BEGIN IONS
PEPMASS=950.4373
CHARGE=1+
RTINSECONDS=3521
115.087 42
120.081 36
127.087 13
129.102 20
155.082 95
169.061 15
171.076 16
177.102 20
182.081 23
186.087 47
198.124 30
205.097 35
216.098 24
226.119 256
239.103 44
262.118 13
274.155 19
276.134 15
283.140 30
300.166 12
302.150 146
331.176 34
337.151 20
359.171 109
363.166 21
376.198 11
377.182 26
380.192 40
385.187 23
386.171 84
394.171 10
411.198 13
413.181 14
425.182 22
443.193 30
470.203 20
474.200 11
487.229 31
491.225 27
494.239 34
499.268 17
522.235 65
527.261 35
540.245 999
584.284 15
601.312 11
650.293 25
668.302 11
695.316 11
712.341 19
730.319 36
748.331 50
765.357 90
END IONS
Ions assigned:
* 120.081 = F immonium
* 127.087 = internal-PG-CO
* 155.082 = internal-PG
* 177.102 = internal-GF-CO
* 182.081 = y1+
* 186.087 = b2+
* 198.124 = internal-QP-CO
* 205.097 = internal-GF
* 226.119 = internal-QP
* 239.103 = y2+
* 262.118 = internal-GFG
* 283.140 = b3+
* 302.150 = internal-PGF
* 359.171 = internal-PGFG
* 380.192 = internal-PQPG
* 386.171 = y3+
* 394.171 = b4-NH3+
* 411.198 = b4+
* 425.182 = y4-H2O+
* 443.193 = y4+
* 491.225 = b5-NH3+
* 527.261 = internal-PQPGF
* 540.245 = y5+
* 584.284 = internal-PQPGFG
* 668.302 = y6+
* 695.316 = b7-NH3+
* 712.341 = b7+
* 748.331 = y7-NH3+
* 765.357 = y7+
Proposed peptides:
* GQPQPGFGY (confidence 99%)
PTMs: none
Molecular formula: C44H59N11O13
Monoisotopic mass: 949.4294 Da
Share of listed intensity explained: 81%
Cleavages seen: 7 of 8
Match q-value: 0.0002
Species: Homo sapiens
Neutral mass: 949.430 Da

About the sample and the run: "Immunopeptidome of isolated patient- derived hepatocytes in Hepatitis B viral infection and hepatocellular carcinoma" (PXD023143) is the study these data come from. The specimen is from Homo sapiens. Sample details: extract: HLA-I bound peptides (immunoprecipitation). Keep in mind that nobody digested this sample with a protease before measuring it. Instrument: Orbitrap Fusion Lumos, HCD.